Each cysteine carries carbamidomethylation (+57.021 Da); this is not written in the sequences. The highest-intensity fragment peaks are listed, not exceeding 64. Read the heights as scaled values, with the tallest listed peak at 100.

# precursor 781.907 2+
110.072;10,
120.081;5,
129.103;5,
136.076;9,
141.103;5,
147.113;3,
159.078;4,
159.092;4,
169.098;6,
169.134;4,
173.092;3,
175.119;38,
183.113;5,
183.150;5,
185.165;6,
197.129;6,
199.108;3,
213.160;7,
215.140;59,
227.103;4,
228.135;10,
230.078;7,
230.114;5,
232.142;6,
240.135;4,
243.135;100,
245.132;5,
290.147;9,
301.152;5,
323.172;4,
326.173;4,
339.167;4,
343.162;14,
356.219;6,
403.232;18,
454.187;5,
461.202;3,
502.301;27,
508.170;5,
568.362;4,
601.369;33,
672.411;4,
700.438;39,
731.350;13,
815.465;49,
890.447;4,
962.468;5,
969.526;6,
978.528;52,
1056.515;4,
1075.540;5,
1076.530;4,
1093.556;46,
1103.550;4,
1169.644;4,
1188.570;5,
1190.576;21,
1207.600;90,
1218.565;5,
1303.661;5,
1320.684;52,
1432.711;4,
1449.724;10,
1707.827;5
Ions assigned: y1 +R = 175.119, y2 +D = 290.147, y3 +L = 403.232, y4 +V = 502.301, y5 +V = 601.369, y6 +V = 700.438, y7 +D = 815.465, y8 +Y = 978.528, y9 +D = 1093.556, y10 +N = 1207.600, y11 +I = 1320.684, y12 +E = 1449.724, b2 +IE = 243.135, b3 +I = 356.219, y9-H2O = 1075.540, y9-NH3 = 1076.530, y10-NH3 = 1190.576, y11-NH3 = 1303.661, y12-NH3 = 1432.711, a2 = 215.140, int. VL-CO = 185.165, int. VL = 213.160, int. IN = 228.135, int. ND = 230.078, int. IND = 343.162, int. NDYD = 508.170, Imm-Y = 136.076
Suggested sequence: IEINDYDVVVLDR
How sure: 99%
Theoretical neutral mass: 1561.7988 Da
Intensity explained: 80%
Source protein: Transcriptional regulatory protein TcrA (tcrA1, A0ABY3YWN1)
Location: 40-52
Organism: Streptomyces rimosus
Precursor neutral mass: 1561.799 Da
Order not fixed by the main ion series: none

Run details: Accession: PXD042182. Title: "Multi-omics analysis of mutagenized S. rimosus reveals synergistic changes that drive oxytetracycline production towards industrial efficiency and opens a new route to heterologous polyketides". The sample is from Streptomyces rimosus subsp. rimosus. Conditions of this sample: material: cells. Digestion enzyme: trypsin. Recorded on Q Exactive HF. The software merged each recognised isotope cluster into one peak at charge 1.